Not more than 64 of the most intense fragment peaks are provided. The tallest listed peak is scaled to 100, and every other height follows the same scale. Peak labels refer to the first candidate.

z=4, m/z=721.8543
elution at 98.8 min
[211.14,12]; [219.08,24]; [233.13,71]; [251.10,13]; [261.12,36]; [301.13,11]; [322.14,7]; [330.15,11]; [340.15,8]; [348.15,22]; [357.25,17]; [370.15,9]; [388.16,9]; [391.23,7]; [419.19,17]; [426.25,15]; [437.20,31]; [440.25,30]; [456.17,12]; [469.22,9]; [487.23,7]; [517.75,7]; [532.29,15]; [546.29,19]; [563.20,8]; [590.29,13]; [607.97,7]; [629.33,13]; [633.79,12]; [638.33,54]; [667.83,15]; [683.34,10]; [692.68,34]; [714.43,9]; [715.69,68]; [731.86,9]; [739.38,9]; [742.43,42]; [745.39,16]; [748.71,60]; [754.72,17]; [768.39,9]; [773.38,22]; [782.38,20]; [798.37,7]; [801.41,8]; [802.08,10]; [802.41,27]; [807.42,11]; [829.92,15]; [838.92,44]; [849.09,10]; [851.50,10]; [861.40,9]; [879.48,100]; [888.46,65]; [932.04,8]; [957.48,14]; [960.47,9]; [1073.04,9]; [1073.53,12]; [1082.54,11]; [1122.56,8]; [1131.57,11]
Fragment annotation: y3+ (340.15), y4+ (437.20), b4+ (532.29), b6+ (742.43), b7+ (879.48), b7++ (440.25), b9++ (546.29), b11++ (667.83), b12++ (731.86), b13++ (782.38), b14++ (838.92), b15++ (888.46), b16+++ (638.33), b17+++ (692.68), b19++ (1131.57), b19+++ (754.72), b21+++ (849.09), y3-H2O+ (322.14), y4-H2O+ (419.19), b13-H2O++ (773.38), b14-H2O++ (829.92), b18-H2O++ (1073.04), b18-NH3++ (1073.53), b19-H2O++ (1122.56), a6+ (714.43), internal PL (211.14), internal PY-CO (233.13), internal YS (251.10), internal PY (261.12), internal HY (301.13), internal PYS-H2O (330.15), internal PYS (348.15), internal HYS-H2O (370.15), internal HYS (388.16), internal PDQD (456.17), internal VHYS (487.23)
Peptide candidates:
1) FRVEPLHPDQDQTLVHYSVWPYSA | 99%
PTMs: none
Theoretical neutral mass: 2883.3980 Da
Intensity explained: 66%
Bond coverage: 14 of 23
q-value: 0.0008
Precursor neutral mass: 2883.388 Da
Peptide ends: one end was not made by the enzyme
Order not fixed by the main ion series: F1-E4, P5-L6, P8-D9, Q10-D11, S18-V19, Y22-A24

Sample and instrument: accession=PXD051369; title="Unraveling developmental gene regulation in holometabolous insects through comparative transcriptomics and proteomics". The analysed material came from Bombyx mori. The proteins were cleaved with trypsin. The mass spectrometer used was Orbitrap Exploris 480, with HCD as the fragmentation method.